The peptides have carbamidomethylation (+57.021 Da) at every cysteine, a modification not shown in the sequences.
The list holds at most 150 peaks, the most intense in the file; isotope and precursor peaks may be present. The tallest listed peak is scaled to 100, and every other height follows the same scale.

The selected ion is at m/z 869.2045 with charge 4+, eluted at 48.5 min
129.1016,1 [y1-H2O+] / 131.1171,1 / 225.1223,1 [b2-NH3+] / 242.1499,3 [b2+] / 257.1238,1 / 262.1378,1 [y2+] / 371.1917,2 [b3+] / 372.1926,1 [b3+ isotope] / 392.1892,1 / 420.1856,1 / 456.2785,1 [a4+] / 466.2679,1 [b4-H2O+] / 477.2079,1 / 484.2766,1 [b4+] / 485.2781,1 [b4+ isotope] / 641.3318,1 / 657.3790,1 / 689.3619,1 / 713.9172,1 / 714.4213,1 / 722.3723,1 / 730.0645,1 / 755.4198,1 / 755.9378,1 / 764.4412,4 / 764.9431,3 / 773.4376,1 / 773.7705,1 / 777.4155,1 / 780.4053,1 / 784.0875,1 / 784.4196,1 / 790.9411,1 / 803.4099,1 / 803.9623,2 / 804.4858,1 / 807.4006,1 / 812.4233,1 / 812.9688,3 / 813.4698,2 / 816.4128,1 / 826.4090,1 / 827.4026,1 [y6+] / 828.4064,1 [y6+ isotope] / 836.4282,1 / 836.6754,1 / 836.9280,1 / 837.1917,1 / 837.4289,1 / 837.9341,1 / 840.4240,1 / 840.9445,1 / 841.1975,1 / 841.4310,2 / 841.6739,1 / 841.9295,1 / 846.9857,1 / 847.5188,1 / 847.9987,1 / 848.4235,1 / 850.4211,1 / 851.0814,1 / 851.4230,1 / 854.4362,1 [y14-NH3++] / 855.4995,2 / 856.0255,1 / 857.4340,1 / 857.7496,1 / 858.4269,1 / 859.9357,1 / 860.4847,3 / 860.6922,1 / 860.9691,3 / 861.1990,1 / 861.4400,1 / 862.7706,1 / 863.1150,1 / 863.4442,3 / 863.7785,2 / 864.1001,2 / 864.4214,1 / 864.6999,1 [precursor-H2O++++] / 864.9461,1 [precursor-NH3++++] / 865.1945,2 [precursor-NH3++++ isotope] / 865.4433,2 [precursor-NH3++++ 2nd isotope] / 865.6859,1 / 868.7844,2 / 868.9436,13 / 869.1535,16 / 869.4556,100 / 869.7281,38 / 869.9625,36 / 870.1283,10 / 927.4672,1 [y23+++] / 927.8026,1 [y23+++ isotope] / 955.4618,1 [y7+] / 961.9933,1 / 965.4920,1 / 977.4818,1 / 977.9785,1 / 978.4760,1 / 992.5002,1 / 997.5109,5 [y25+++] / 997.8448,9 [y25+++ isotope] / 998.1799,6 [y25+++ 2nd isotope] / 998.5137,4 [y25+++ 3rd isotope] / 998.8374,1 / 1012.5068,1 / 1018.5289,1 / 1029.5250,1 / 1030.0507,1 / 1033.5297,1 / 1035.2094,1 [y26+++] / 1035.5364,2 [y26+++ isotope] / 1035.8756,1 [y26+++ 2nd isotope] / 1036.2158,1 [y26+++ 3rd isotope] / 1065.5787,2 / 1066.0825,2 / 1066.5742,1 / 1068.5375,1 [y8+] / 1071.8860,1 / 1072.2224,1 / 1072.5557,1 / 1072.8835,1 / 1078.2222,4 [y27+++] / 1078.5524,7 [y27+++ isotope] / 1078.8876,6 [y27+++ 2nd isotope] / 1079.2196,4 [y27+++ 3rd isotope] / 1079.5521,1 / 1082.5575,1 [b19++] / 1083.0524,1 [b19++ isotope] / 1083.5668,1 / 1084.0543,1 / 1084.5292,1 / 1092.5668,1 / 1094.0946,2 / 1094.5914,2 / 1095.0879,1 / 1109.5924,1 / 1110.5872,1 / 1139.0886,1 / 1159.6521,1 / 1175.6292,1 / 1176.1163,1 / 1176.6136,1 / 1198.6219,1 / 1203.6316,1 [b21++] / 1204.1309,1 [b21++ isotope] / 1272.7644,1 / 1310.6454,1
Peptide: LQELPLAVQKEHEAYLSDVIELQWHLEDK
Conf.: 90%
Other candidates: none close
Elemental formula: C158H245N39O49; Calculated monoisotopic mass: 3472.7878 Da; Precursor error: +0.3 ppm; Cleavages seen: 9 of 28; Stretches of unproven order: L1-Q2, P5-L6, A7-V19, I20-E21, W24-E27, D28-K29

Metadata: Sample conditions: run type: standard. These are HCD spectra. These are synthetic peptides, not a digest.